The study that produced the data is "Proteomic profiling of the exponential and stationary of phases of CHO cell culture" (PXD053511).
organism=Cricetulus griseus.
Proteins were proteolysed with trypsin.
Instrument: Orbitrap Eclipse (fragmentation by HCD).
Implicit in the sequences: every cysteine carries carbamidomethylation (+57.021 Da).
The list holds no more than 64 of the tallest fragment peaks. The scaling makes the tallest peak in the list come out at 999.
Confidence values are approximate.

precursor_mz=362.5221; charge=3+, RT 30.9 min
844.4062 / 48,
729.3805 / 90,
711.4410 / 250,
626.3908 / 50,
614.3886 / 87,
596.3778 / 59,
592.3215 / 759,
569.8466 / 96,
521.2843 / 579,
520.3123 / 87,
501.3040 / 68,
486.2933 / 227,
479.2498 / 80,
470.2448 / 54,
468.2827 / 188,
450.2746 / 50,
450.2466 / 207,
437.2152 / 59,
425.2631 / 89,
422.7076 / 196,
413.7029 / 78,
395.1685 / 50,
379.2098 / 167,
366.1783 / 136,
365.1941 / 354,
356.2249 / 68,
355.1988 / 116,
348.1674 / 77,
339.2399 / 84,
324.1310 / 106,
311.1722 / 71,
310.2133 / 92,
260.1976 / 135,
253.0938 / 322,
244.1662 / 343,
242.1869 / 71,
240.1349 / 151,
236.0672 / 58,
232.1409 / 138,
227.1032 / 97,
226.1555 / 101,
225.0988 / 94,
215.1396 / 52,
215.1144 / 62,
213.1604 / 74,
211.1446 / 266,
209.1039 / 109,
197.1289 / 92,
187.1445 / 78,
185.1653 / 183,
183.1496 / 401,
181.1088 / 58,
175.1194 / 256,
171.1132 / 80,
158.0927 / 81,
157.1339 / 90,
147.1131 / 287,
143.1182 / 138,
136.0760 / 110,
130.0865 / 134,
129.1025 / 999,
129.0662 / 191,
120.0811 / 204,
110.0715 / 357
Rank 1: GAIDHAAAFGR
Assignment confidence: near certain
Theoretical neutral mass: 1084.5414 Da
Bonds covered: 9 of 10
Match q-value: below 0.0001
Organism: Cricetulus griseus
Residues whose order the peaks leave open: G1-A2
Marked peaks:
- immonium H, 110.0715
- immonium F, 120.0811
- b2, 129.0662
- y1-NH3, 158.0927
- y1, 175.1194
- y2-NH3, 215.1144
- y2, 232.1409
- DHA internal, 324.1310
- y7^2+, 365.1941
- IDH internal, 366.1783
- y3, 379.2098
- DHAA internal, 395.1685
- y8-H2O^2+, 413.7029
- y8^2+, 422.7076
- AIDH internal, 437.2152
- y4, 450.2466
- y9-H2O^2+, 470.2448
- y9^2+, 479.2498
- y5, 521.2843
- y6, 592.3215
- y7, 729.3805
- y8, 844.4062
Likely also present: VPLVAEKPLKEPK (4+), giving y1 147.1131, b2 197.1289, y2 244.1662, b3 310.2133, y4 501.3040, y5 614.3886, y6 711.4410